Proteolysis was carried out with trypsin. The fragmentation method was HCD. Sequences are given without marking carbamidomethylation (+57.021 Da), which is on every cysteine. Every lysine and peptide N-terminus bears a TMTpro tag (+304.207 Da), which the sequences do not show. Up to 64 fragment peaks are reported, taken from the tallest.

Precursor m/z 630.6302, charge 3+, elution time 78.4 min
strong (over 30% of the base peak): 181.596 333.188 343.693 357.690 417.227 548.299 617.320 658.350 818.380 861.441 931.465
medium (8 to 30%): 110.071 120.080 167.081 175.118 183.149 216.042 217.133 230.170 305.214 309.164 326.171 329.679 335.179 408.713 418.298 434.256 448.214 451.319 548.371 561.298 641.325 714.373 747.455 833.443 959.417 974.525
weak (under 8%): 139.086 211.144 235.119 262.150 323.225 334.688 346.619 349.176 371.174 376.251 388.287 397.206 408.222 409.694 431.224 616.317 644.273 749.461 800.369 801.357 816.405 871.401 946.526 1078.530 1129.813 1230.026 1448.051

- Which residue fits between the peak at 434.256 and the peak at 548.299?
  The residue matching the gap of 114.043 is asparagine (N), residue mass 114.043.

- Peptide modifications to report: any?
  Yep: phosphorylation on S3.

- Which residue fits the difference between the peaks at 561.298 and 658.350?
  The spacing of 97.052 matches proline (P), whose residue mass is 97.053.

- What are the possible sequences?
  ENS(ph)PFLCPLDASR [confident, 99%]

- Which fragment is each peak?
  658.350 (y6), 818.380 (y7), 617.320 (b3-H3PO4), 333.188 (y3), 548.299 (b2), 861.441 (b5-H3PO4), 931.465 (y8), 448.214 (y4), 434.256 (b1), 561.298 (y5), 714.373 (b4-H3PO4), 959.417 (b5), 326.171 (int(PLD)), 120.080 (immonium F), 974.525 (b6-H3PO4), 183.149 (int(PL-CO)), 305.214 (intact tag), 175.118 (y1), 641.325 (y6-NH3), 329.679 (y6^2+), 800.369 (y7-H2O), 801.357 (y7-NH3), 371.174 (int(LCP)), 1078.530 (y9), 409.694 (y7^2+), 211.144 (int(PL)), 262.150 (y2), 397.206 (int(PLDA))